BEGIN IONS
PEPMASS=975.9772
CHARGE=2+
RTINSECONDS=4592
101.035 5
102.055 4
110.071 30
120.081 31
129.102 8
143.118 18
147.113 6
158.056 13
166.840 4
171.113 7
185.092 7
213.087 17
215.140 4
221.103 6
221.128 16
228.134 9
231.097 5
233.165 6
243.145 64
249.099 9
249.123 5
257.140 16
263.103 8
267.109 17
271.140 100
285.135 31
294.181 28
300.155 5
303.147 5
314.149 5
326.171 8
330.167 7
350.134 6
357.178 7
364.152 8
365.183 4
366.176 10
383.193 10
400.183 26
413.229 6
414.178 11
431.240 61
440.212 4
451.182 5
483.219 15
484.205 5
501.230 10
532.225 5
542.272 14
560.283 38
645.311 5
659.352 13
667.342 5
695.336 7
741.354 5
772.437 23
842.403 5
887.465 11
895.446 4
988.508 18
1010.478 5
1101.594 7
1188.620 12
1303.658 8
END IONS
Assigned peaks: y1 = 147.11, y2 = 294.18, y3 = 431.24, y4 = 560.28, y5 = 659.35, y6 = 772.44, y7 = 887.47, y8 = 988.51, y9 = 1101.59, y10 = 1188.62, y11 = 1303.66, b1 = 101.04, b2 = 158.06, b3 = 271.14, b4 = 400.18, b5 = 501.23, y1-H2O = 129.10, y3-H2O = 413.23, y4-H2O = 542.27, b5-H2O = 483.22, a3 = 243.15, int(GL-CO) = 143.12, int(GL) = 171.11, int(ET-H2O) = 213.09, int(LT) = 215.14, int(TF-CO) = 221.13, int(ET) = 231.10, int(EH-H2O) = 249.10, int(TF) = 249.12, int(HF-CO) = 257.14, int(FD) = 263.10, int(EH) = 267.11, int(HF) = 285.14, int(GLE) = 300.16, int(LTD) = 330.17, int(FDS) = 350.13, int(TFD) = 364.15, int(VEH) = 366.18, int(EHF) = 414.18, int(TFDS) = 451.18, immonium E = 102.06, immonium H = 110.07, immonium F = 120.08
Call: [Carbamyl]-GGLETFDSLTDLVEHFK
Match confidence: 99%
Modifications: carbamylation on the N-terminus
Calculated mass: 1949.9371 Da
Bond coverage: 16 of 16
Observed mass: 1949.940 Da
Order taken from the database: none

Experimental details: The biological material was derived from Homo sapiens. Conditions of this sample: clinical group: histologically normal; time: adult; material: monocytes; extract: basic reversed-phase peptide fractionation; method: basic reversed-phase fractionation, LTQ Orbitrap Velos; fraction: 18. The data were collected using HCD fragmentation.